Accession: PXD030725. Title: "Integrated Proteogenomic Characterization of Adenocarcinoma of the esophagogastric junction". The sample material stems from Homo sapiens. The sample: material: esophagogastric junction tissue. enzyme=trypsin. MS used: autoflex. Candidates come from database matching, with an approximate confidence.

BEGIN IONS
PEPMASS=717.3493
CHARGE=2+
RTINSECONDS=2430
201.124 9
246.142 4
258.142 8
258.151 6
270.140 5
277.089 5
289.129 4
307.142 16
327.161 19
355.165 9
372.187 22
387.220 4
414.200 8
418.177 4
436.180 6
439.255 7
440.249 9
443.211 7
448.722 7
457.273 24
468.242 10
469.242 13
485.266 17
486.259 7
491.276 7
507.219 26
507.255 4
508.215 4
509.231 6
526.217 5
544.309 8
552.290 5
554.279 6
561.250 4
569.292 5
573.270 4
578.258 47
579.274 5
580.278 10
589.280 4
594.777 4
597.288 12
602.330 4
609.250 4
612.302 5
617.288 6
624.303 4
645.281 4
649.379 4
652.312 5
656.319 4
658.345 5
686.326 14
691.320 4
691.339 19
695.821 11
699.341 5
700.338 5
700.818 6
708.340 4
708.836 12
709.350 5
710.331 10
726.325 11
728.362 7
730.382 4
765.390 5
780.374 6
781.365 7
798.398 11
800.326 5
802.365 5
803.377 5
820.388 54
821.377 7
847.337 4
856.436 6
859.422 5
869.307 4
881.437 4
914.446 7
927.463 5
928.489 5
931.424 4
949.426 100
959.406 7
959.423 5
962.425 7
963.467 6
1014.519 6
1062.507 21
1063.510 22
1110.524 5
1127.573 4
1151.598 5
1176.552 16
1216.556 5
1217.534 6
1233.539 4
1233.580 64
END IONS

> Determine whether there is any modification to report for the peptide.
Yes, the peptide carries carbamidomethylation on C12.

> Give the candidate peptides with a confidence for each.
TVGNIEELAAEC[Carbamidomethyl]K - 0.99

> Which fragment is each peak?
201.124  b2
258.142  b3
289.129  y2-H2O
307.142  y2
355.165  b4-NH3
372.187  b4
418.177  y3-H2O
436.180  y3
443.211  internal-EELA
457.273  a5
468.242  b5-NH3
485.266  b5
507.219  y4
578.258  y5
597.288  b6-NH3
617.288  y11^2
691.339  y6
708.340  p-H2O^2
708.836  p-NH3^2
726.325  b7-NH3
802.365  y7-H2O
820.388  y7
856.436  b8
927.463  b9
931.424  y8-H2O
949.426  y8
1062.507  y9
1063.510  y9 M+1
1110.524  b11-NH3
1176.552  y10
1216.556  y11-NH3
1233.580  y11

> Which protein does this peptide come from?
Dehydrogenase/reductase SDR family member 11 (DHRS11, Q6UWP2), residues 44 to 56.

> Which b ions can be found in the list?
b2, b3, b4, b5, b8 and b9.

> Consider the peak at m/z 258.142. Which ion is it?
Ion b3 is the peak at m/z 258.142: the first 3 residues (TVG), charge 1+.

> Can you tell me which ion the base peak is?
That's y8 at m/z 949.426, in other words the last 8 residues (EELAAECK), charge 1+.